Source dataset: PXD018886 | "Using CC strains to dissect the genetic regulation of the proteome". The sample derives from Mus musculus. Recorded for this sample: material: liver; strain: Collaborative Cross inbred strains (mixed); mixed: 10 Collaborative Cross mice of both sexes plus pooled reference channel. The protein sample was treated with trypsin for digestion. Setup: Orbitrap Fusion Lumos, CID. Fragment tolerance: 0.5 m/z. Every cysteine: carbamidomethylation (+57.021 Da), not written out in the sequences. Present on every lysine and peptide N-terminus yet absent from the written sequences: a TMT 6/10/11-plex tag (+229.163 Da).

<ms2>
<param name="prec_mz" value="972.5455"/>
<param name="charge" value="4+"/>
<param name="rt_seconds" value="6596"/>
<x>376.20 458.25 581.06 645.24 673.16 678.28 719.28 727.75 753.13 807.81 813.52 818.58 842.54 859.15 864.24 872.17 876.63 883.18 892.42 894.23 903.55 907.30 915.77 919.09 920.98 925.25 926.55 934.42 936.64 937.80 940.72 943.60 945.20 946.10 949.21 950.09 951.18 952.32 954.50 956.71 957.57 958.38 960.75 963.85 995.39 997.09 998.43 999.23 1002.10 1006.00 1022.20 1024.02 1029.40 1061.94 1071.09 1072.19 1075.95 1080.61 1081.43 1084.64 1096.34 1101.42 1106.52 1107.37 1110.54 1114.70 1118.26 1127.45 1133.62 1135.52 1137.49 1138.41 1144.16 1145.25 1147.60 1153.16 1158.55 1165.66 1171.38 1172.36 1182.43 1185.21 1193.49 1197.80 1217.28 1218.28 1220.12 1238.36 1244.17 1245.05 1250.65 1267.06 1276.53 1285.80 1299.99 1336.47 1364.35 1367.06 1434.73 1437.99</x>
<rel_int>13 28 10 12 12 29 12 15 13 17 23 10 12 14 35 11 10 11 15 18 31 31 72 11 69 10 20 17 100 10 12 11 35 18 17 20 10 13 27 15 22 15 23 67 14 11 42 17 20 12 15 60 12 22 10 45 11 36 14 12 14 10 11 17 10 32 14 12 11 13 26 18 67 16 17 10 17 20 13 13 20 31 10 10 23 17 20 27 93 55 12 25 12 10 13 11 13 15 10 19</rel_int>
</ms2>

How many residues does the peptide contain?
29 residues long.

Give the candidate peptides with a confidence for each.
#1 IDGASPLDKVCLIGCGFSTGYGSAVKVAK, probability 99%

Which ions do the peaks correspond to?
376.20 → y1
458.25 → b2
673.16 → b5
903.55 → y4
915.77 → y14(2+)
920.98 → b13(2+)
963.85 → y21(3+)
995.39 → y15(2+)
998.43 → b8
999.23 → b8 isotope
1024.02 → y16(2+)
1029.40 → b15(2+)
1080.61 → y17(2+)
1114.70 → b26(3+)
1144.16 → y27(3+)
1364.35 → b22(2+)
1437.99 → y10

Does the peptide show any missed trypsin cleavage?
2, namely after K9 and K26.